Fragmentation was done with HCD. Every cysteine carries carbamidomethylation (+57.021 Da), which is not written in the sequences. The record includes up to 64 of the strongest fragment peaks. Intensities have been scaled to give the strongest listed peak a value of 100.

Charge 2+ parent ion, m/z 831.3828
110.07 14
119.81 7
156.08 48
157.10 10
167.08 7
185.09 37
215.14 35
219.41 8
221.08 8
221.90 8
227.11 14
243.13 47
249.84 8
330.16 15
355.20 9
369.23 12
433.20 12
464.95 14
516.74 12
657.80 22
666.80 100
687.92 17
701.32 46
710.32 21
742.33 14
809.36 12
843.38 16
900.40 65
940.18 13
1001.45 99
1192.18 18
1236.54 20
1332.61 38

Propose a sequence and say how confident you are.
LESPSFTGTGDTEIAH, probability 99%

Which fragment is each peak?
156.08: y(1) +H
227.11: y(2) +A
742.33: y(7)
843.38: y(8) +T
900.40: y(9) +G
1001.45: y(10) +T
666.80: y(13)^2+ +PSF
710.32: y(14)^2+ +S
243.13: b(2) +LE
330.16: b(3) +S
657.80: y(13)-18^2+
701.32: y(14)-18^2+
215.14: a(2)
157.10: int(SP-28)
167.08: int(SP-18)
185.09: int(SP)
433.20: int(PSFT)
110.07: imm(H)

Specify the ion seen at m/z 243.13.
m/z 243.13 is due to b(2), that is, the first 2 residues (LE), charge 1+.